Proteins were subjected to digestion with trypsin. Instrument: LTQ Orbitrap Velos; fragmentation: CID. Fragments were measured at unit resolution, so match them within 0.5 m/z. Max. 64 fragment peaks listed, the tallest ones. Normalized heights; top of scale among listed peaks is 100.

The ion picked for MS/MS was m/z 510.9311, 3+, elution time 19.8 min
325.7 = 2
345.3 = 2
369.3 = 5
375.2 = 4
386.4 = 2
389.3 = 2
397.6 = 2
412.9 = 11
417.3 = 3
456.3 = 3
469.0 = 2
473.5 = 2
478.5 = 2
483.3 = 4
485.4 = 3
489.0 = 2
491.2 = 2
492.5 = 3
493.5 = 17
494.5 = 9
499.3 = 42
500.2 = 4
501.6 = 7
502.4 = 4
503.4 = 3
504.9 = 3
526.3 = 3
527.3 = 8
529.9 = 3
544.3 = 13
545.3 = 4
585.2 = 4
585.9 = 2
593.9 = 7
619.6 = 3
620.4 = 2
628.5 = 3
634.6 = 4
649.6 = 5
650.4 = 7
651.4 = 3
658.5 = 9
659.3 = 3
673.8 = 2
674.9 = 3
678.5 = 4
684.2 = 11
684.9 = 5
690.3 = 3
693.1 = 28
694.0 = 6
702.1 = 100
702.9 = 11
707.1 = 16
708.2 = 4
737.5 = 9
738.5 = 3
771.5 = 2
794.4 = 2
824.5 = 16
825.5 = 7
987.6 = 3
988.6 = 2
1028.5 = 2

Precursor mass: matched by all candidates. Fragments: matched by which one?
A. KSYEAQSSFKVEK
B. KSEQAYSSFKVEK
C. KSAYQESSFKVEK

Answer: B
Matches among the b and y ions: 16 for A, 23 for B and 16 for C.

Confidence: almost certain
Marked peaks:
- y6++, 369.3
- y3, 375.2
- y7++, 412.9
- b5-NH3, 527.3
- y9++, 529.9
- b5, 544.3
- b5 13C, 545.3
- y10++, 593.9
- b11++, 628.5
- y5, 650.4
- y5 13C, 651.4
- y11++, 658.5
- b12-H2O++ or b12-NH3++, 684.2
- b12++ or y12-H2O++, 693.1
- y12++, 702.1
- y6, 737.5
- y6 13C, 738.5
- b7, 794.4
- y7, 824.5
- y7 13C, 825.5
- y8, 987.6
- y8 13C, 988.6
- b9, 1028.5